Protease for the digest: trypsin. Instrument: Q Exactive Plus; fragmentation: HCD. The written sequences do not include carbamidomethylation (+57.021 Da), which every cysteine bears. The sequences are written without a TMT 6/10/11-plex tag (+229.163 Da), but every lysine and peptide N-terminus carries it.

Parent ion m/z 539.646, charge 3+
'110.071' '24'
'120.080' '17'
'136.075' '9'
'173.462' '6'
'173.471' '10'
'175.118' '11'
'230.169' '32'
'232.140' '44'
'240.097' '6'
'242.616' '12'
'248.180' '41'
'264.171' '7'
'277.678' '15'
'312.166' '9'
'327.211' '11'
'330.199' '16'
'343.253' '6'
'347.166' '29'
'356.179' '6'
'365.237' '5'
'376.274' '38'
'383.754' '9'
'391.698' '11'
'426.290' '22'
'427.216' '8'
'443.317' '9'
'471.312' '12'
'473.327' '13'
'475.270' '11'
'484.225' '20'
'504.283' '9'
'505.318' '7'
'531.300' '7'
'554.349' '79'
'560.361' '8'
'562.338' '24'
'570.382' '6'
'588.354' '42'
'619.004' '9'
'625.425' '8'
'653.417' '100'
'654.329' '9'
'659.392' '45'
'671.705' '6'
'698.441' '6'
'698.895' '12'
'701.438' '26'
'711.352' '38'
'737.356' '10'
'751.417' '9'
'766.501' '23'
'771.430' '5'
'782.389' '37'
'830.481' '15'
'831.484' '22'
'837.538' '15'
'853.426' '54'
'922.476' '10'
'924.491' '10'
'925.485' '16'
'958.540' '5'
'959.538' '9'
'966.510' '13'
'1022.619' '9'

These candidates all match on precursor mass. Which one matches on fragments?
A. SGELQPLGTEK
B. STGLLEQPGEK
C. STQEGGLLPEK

B, i.e. STGLLEQPGEK.

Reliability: 0.99
Peak assignments: 230.169 (intact tag), 330.199 (y4++), 376.274 (y1), 475.270 (b3), 505.318 (y2), 560.361 (a4), 562.338 (y3), 588.354 (b4), 659.392 (y4), 701.438 (b5), 830.481 (b6), 958.540 (b7)